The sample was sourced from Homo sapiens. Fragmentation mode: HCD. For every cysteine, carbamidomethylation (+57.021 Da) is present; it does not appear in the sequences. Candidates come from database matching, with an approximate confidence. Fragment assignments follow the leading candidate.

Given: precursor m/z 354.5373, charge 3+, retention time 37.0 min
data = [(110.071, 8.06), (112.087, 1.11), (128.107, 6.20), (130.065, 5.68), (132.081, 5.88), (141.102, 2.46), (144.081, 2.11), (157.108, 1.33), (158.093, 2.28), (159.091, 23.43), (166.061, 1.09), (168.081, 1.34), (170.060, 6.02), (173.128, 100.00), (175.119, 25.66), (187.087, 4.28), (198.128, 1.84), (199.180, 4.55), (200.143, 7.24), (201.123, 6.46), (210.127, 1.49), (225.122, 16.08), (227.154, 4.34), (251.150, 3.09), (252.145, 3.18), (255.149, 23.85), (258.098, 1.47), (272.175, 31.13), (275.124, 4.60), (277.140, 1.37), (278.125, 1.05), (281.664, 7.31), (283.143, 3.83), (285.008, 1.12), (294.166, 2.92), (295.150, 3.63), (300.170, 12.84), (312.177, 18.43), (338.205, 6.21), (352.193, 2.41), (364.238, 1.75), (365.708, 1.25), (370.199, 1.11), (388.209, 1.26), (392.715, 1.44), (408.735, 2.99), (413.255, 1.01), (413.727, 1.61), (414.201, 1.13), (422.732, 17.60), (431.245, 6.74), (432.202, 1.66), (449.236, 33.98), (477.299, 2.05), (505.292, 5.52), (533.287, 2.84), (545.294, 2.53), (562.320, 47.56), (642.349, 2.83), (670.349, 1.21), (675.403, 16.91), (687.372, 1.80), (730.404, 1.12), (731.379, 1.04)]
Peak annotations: Imm-H = 110.071, Imm-R-17 = 112.087, y1-18 = 157.108, y1-17 = 158.093, Imm-W = 159.091, a2 = 173.128, y1 = 175.119, b2 = 201.123, y3^2 = 225.122, int(IH) = 251.150, int(LW-28) = 272.175, int(HH) = 275.124, y4^2 = 281.664, y2-18 = 294.166, y2-17 = 295.150, int(LW) = 300.170, y2 = 312.177, y5^2 = 338.205, int(IHH) = 388.209, int(LWL) = 413.255, y6-17^2 = 422.732, y6^2 = 431.245, y3 = 449.236, y4-17 = 545.294, y4 = 562.320, y5 = 675.403
Call: SLWLIHHR
ID confidence: very strong, 99%
Theoretical neutral mass: 1060.5930 Da
Bonds covered: 6 of 7
Order taken from the database: S1-L2